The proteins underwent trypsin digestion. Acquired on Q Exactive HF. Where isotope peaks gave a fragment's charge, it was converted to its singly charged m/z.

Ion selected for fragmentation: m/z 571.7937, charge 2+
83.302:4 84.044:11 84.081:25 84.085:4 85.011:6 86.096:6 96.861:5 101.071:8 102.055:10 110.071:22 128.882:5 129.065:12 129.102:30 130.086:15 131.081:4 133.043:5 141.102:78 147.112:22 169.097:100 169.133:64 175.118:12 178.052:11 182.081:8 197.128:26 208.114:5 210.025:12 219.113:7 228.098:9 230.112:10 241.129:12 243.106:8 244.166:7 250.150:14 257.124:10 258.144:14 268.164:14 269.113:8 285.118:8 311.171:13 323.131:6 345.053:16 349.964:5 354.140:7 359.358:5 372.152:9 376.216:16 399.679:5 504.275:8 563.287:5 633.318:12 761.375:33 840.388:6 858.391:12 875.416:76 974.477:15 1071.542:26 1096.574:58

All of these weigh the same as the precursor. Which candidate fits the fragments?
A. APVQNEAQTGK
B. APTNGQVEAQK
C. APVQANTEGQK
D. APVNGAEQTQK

Option D. Looking at matched b and y ions, we get 8 for A, 4 for B, 6 for C and 10 for D.

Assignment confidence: 99%
Explained peaks: 147.112: y1, 376.216: y3, 504.275: y4, 633.318: y5, 761.375: y7, 875.416: y8, 974.477: y9, 1071.542: y10, 169.097: b2, 268.164: b3, 129.102: y1-H2O, 130.086: y1-NH3, 258.144: y2-NH3, 858.391: y8-NH3, 250.150: b3-H2O, 141.102: a2, 129.065: GA internal, 169.133: PV-CO internal, 197.128: PV internal, 230.112: QT internal, 243.106: NGA internal, 311.171: PVN internal, 372.152: NGAE internal, 84.044: E-H2O immonium, 84.081: K-NH3 immonium, 101.071: Q immonium, 102.055: E immonium